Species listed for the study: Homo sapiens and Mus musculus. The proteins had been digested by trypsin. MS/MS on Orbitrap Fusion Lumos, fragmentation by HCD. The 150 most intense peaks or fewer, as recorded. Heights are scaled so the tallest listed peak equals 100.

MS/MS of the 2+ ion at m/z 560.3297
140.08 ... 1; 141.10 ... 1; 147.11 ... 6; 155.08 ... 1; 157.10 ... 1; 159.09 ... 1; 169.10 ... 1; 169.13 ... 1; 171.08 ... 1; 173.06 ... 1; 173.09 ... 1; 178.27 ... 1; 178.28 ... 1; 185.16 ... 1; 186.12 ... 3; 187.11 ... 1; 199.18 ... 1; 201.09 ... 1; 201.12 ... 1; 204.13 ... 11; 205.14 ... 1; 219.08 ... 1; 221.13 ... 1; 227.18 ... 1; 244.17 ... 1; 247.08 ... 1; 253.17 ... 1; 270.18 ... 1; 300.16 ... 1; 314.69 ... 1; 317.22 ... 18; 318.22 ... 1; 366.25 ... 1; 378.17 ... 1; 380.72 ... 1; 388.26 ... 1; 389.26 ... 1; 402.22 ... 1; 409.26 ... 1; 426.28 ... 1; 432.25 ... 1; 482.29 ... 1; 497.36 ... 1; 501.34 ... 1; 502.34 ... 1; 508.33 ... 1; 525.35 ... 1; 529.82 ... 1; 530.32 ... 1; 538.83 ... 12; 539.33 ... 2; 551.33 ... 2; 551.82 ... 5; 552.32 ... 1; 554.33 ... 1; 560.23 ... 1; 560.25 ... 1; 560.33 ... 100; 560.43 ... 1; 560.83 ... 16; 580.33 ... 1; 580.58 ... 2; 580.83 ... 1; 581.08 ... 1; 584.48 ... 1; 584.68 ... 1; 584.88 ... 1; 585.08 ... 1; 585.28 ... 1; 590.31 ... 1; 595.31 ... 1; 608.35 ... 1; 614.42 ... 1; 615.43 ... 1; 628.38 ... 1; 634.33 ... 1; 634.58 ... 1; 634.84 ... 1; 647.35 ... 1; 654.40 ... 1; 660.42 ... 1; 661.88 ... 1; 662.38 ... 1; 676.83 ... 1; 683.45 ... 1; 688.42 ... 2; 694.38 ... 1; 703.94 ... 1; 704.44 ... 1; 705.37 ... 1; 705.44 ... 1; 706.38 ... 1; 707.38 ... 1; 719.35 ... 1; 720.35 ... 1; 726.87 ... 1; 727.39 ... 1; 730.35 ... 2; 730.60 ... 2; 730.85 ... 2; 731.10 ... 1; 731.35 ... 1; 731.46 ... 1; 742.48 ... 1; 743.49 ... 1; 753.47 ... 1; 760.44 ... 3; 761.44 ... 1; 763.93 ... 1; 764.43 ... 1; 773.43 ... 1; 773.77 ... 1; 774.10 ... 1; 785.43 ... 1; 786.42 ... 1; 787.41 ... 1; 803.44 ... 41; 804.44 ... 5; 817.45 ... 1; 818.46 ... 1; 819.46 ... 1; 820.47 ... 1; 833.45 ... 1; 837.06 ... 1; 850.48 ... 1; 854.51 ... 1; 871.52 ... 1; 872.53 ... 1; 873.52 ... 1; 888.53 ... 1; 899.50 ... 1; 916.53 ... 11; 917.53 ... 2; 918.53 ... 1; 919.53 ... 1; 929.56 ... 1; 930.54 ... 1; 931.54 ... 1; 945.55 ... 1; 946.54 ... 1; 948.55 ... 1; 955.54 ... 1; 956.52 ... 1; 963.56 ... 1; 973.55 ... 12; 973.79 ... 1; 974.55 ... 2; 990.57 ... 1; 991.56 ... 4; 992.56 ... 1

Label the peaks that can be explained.
m/z 147.11: y1 +K
m/z 204.13: y2 +G
m/z 317.22: y3 +L
m/z 432.25: y4 +D
m/z 595.31: y5 +Y
m/z 694.38: y6 +V
m/z 850.48: y7 +R
m/z 963.56: y8 +L
m/z 482.29: y8²⁺
m/z 157.10: b1 +[Carbamyl]-L
m/z 270.18: b2 +L
m/z 426.28: b3 +R
m/z 525.35: b4 +V
m/z 688.42: b5 +Y
m/z 803.44: b6 +D
m/z 402.22: b6²⁺
m/z 916.53: b7 +L
m/z 973.55: b8 +G
m/z 186.12: y2-H2O
m/z 187.11: y2-NH3
m/z 833.45: y7-NH3
m/z 945.55: y8-H2O
m/z 946.54: y8-NH3
m/z 409.26: b3-NH3
m/z 508.33: b4-NH3
m/z 785.43: b6-H2O
m/z 786.42: b6-NH3
m/z 899.50: b7-NH3
m/z 955.54: b8-H2O
m/z 956.52: b8-NH3
m/z 497.36: a4
m/z 660.42: a5
m/z 888.53: a7
m/z 551.33: precursor-H2O²⁺
m/z 551.82: precursor-NH3²⁺
m/z 560.33: precursor²⁺
m/z 378.17: int. VYD
m/z 205.14: y2 13C
m/z 318.22: y3 13C
m/z 552.32: precursor-NH3²⁺ 13C
m/z 560.83: precursor²⁺ 13C
m/z 787.41: b6-NH3 13C
m/z 804.44: b6 13C
m/z 917.53: b7 13C
m/z 918.53: b7 13C2
m/z 919.53: b7 13C3
m/z 974.55: b8 13C

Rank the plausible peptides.
[Carbamyl]-LLRVYDLGK (prob. 90%)

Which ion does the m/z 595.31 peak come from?
The peak at m/z 595.31 is assigned to y5, which represents the last 5 residues (YDLGK), charge 1+.

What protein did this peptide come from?
Splicing factor 3B subunit 3 (SF3B3, Q15393, Homo sapiens), residues 966 to 974; the same sequence is also encoded elsewhere (other genes: 1).